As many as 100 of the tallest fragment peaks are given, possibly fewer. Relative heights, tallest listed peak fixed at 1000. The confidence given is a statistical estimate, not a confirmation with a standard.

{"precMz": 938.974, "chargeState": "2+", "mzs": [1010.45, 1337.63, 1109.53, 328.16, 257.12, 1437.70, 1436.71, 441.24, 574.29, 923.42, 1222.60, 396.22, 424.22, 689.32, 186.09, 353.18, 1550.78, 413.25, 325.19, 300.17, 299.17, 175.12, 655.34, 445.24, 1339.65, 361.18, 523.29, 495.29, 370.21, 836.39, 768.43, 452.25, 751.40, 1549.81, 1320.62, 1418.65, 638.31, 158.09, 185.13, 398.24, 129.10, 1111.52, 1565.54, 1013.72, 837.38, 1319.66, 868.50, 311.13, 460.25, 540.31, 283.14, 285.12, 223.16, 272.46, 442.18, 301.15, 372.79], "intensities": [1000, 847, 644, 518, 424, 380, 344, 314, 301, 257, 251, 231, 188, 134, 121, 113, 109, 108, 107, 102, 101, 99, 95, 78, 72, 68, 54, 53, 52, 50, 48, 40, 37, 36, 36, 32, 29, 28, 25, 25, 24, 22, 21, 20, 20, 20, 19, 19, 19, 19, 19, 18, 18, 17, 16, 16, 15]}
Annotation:
- 175.12: y1 +R
- 361.18: y3 +GE
- 460.25: y4 +V
- 574.29: y5 +N
- 689.32: y6 +D
- 836.39: y7 +F
- 923.42: y8 +S
- 1010.45: y9 +S
- 1109.53: y10 +V
- 1222.60: y11 +L
- 1337.63: y12 +D
- 1436.71: y13 +V
- 257.12: b3 +AAN
- 328.16: b4 +A
- 441.24: b5 +L
- 540.31: b6 +V
- 655.34: b7 +D
- 768.43: b8 +L
- 158.09: y1-NH3
- 1320.62: y12-NH3
- 311.13: b4-NH3
- 424.22: b5-NH3
- 523.29: b6-NH3
- 638.31: b7-NH3
- 751.40: b8-NH3
- 300.17: a4
- 413.25: a5
- 185.13: AL internal
- 186.09: AN internal
- 299.17: NAL internal
- 370.21: ANAL internal
- 1437.70: y13 M+1
Top hit: AANALVDLVSSFDNVGER - secure
Modified residues: none
Molecular formula: C80H129N23O29
Calculated monoisotopic mass: 1875.9327 Da
Matched intensity: 85%
Bond coverage: 14 of 17
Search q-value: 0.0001
Protein match: Putative phosphate transport regulator (NVIE_026490, A0A060HN96)
Residues: 31-48
Taxon: Nitrososphaera viennensis
Observed mass: 1875.933 Da

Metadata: The sample was sourced from Nitrososphaera viennensis EN76. Conditions of this sample: strain: EN76; material: cells; treatment: copper limitation (TETA chelator); time: 13 days; extract: TRIzol protein extract. Digestion: trypsin. Spectrometer: Q Exactive Plus. These are deconvoluted peaks, so an ion of higher charge, the precursor included, can appear at its 1+ m/z.